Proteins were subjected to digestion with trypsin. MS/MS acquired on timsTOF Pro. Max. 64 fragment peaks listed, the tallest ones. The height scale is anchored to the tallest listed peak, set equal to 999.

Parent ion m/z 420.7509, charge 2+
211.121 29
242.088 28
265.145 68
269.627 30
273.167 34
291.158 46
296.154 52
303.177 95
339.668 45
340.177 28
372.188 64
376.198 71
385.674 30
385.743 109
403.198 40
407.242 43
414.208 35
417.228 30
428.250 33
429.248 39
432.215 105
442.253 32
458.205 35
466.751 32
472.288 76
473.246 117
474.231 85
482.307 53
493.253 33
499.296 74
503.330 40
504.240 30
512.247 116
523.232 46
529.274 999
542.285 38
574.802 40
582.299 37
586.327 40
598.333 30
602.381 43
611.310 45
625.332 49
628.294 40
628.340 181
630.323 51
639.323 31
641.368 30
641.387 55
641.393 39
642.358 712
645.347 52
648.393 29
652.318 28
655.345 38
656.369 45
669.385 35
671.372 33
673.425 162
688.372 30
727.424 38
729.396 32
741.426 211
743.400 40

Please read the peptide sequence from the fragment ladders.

At charge 2+, a precursor m/z of 420.7509 gives a neutral mass of 839.487 Da.

Beginning at water plus a proton (19.018), read the y ions from the C-terminus:
y2 303.177: +284.159 = a gap (could be Q + R, in either order)
y3 432.215: +129.038 = E
y4 529.274: +97.059 = P
y5 642.358: +113.084 = L/I
y6 741.426: +99.068 = V
Mass difference, last y ion to MH+: 99.07 = V

Sequence with mass gaps: VVLPE[gap 284.159]. Any L could be I.

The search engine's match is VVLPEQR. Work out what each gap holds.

284.159: QR, 284.160 by calculation
Peptide mass: 839.487 Da (calculated).

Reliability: almost certain, 99%
Peak labels:
ion	m/z
y4	529.274
y5	642.358
y6	741.426
y4-NH3	512.247
y3	432.215
y2	303.177
y4++	265.145
y5-NH3	625.332
y3-H2O	414.208